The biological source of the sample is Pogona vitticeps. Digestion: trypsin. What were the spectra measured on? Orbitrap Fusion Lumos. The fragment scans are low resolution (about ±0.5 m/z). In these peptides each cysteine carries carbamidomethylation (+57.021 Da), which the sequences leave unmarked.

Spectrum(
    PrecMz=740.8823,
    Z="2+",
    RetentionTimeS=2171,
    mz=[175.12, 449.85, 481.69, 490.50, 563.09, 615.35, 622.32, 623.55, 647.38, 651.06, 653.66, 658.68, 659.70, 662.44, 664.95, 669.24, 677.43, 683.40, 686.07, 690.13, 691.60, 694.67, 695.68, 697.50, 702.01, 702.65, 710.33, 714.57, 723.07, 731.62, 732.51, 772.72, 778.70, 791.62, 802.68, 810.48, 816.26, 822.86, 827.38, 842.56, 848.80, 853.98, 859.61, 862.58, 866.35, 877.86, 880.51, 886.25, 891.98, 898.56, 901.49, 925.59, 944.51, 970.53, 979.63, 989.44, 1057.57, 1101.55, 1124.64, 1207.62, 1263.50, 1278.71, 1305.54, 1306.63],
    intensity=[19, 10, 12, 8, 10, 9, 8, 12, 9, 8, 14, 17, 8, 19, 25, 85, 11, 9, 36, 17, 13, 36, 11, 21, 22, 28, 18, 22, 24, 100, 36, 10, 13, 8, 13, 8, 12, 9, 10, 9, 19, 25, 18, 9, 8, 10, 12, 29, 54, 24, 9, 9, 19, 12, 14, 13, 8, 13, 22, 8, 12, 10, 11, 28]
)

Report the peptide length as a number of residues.
The peptide is 12 residues long.

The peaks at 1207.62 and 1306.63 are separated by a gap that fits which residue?
Spacing 99.01 -> valine (V), residue mass 99.07.

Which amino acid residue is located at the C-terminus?
Arginine, i.e. R.

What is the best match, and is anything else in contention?
YAKMEAEREVVR
Confidence: secure

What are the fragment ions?
175.12 y1, 490.50 b8²⁺, 623.55 b5, 658.68 y5, 677.43 b6-NH3, 694.67 b6, 695.68 b6 isotope, 731.62 parent-H2O²⁺, 970.53 y8-NH3, 979.63 b8, 1207.62 b10, 1306.63 b11

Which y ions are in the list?
y1 and y5.